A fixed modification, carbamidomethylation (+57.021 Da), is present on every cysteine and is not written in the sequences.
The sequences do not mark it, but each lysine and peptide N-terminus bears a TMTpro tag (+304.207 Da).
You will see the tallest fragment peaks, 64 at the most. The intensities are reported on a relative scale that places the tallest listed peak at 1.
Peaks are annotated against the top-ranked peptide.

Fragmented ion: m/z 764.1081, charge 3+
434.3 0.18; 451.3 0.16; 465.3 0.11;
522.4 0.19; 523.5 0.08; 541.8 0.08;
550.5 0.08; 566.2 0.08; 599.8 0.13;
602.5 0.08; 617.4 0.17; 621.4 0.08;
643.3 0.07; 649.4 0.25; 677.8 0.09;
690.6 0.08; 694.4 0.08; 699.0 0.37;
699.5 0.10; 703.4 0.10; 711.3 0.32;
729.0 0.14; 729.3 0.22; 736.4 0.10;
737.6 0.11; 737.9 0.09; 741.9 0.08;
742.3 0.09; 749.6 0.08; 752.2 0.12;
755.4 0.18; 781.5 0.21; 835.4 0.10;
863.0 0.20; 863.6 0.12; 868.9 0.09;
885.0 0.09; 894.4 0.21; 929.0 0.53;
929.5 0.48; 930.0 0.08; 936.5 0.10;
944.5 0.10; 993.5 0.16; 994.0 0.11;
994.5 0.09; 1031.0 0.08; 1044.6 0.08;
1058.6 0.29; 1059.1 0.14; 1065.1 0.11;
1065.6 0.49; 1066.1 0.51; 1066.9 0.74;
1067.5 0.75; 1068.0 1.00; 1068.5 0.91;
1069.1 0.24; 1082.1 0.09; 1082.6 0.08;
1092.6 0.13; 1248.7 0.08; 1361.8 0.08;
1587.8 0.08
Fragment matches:
* 566.2 = y4
* 694.4 = y5
* 781.5 = y6
* 894.4 = y7
* 993.5 = y8
* 1092.6 = y9
* 1248.7 = y11
* 1361.8 = y12
* 1587.8 = y14
* 929.0 = y16(2+)
* 434.3 = b1
* 703.4 = b3
* 929.5 = b5
* 465.3 = b5(2+)
* 550.5 = b7(2+)
* 599.8 = b8(2+)
* 649.4 = b9(2+)
* 699.0 = b10(2+)
* 755.4 = b11(2+)
* 863.0 = b13(2+)
* 944.5 = b14(2+)
* 994.0 = b15(2+)
* 1058.6 = b16(2+)
* 1082.6 = b7-17
ID: ELRPEIGVVVLSQYVER (prob. 0.99)
Mods: only the fixed ones; Theoretical neutral mass: 2289.3017 Da; Error: +0.3 ppm; Share of listed intensity explained: 34%; Bond coverage: 14 of 16; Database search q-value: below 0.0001; Species: Streptomyces formicae; Neutral mass: 2289.302 Da

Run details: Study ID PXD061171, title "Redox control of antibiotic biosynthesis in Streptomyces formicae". The sample was taken from Streptomyces formicae. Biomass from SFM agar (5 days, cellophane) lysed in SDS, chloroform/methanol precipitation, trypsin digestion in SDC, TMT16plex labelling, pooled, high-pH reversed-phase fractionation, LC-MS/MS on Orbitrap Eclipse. Recorded for this sample: material: whole-cell biomass; medium: SFM agar; time: 5 days growth. Enzymatic digestion was performed using trypsin. The instrument was Orbitrap Eclipse, and the fragmentation method was CID. Fragments were measured at unit resolution, so match them within 0.5 m/z.